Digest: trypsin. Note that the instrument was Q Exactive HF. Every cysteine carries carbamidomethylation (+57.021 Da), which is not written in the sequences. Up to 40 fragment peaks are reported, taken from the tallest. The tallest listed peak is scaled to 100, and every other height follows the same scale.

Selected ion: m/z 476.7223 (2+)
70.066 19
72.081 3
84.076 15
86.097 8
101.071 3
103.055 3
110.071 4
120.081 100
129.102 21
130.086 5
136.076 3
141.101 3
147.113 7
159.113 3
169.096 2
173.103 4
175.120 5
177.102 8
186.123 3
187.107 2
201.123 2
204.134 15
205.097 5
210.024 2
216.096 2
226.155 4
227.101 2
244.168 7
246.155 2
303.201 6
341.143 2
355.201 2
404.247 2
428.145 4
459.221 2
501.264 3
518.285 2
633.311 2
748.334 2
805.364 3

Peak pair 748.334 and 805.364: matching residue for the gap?
The interval measures 57.030 and matches glycine (G), residue mass 57.021.

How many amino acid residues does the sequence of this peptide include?
Peptide length = 9 residues.

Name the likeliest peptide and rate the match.
FGDDNTVGK (prob. 99%)

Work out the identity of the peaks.
y1	147.113
y2	204.134
y3	303.201
y4	404.247
y5	518.285
y6	633.311
y7	748.334
y8	805.364
b2	205.097
y1-H2O	129.102
y1-NH3	130.086
y2-H2O	186.123
y2-NH3	187.107
y5-NH3	501.264
a2	177.102
TV internal	201.123
NT internal	216.096
imm(V)	72.081
imm(F)	120.081